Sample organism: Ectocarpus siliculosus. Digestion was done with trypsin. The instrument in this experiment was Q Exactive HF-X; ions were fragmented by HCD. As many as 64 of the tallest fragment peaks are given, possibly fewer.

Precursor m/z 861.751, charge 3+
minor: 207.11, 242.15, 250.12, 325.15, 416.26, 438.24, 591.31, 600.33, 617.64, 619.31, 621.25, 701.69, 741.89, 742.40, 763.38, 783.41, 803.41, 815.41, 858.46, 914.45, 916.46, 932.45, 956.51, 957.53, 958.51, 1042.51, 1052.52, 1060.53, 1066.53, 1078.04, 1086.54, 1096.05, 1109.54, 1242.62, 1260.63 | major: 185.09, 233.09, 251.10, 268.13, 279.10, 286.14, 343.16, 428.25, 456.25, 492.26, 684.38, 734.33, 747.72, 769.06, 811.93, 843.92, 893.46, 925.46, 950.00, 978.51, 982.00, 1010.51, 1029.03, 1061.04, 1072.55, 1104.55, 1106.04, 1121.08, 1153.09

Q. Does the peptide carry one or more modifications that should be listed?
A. Yes, namely oxidation on M10.

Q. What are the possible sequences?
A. YDPSTGIYGM[Oxidation]DFFVVLNRPGYR, near certain

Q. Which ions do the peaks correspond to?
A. 185.09: int PS; 251.10: a2; 268.13: int PST-H2O; 279.10: b2; 286.14: int PST; 343.16: int PSTG; 456.25: int PSTGI; 492.26: y4; 619.31: int PSTGIY; 621.25: b6; 684.38: y11++; 734.33: b7; 741.89: y12++; 742.40: y12++ M+1; 769.06: y20+++; 783.41: y13-CH4SO++; 811.93: y14-CH4SO++; 815.41: y13++; 843.92: y14++; 858.46: y7-NH3; 893.46: y15-CH4SO++; 916.46: y15-H2O++; 925.46: y15++; 950.00: y16-CH4SO++; 957.53: y8-NH3; 978.51: y17-CH4SO++; 982.00: y16++; 1010.51: y17++; 1029.03: y18-CH4SO++; 1052.52: y18-NH3++; 1061.04: y18++; 1072.55: y19-CH4SO++; 1096.05: y19-NH3++; 1104.55: y19++; 1121.08: y20-CH4SO++; 1153.09: y20++